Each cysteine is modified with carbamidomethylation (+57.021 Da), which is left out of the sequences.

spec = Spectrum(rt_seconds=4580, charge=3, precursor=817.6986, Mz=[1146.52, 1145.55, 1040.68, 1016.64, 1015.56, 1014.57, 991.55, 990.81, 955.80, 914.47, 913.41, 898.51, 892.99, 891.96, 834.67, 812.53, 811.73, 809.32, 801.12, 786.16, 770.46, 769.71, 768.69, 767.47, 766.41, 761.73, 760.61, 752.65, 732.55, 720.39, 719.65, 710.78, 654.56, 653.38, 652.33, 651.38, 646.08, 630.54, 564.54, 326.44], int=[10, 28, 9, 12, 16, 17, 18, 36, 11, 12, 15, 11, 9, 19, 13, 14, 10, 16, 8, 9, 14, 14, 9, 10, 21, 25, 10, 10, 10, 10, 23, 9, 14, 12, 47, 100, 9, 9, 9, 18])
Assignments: 651.38 = y6, 326.44 = y6++, 766.41 = y7 +D, 913.41 = y8 +F, 1014.57 = y9 +T, 1145.55 = b10, 719.65 = b12++ +YE, 891.96 = b15-H2O++, 811.73 = p-H2O+++, 652.33 = y6 M+1, 767.47 = y7 M+1, 1146.52 = b10 M+1
Ranked matches:
1. LGENEKDEETYETFDPPLHST, probability 0.90
Modifications: none
Elemental formula: C106H155N25O42
Calculated mass: 2450.0761 Da
Precursor error: -0.9 ppm
Backbone bonds with an ion: 5 of 20
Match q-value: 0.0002
Species: Homo sapiens
Observed mass: 2450.074 Da
Cleavage: one end was not made by the enzyme
Order not shown by the fragments: L1-T10, Y11-E12, P16-T21

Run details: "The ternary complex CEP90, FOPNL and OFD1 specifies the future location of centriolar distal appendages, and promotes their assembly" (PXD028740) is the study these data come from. This sample is of Homo sapiens origin. Recorded for this sample: strain: HEK293 Flp-In T-REx; material: centrosome-nucleus complexes; extract: streptavidin pull-down (BioID). Proteolysis: trypsin. MS/MS on Orbitrap Fusion, fragmentation by CID. Low-resolution MS/MS; allow 0.5 m/z on fragment masses.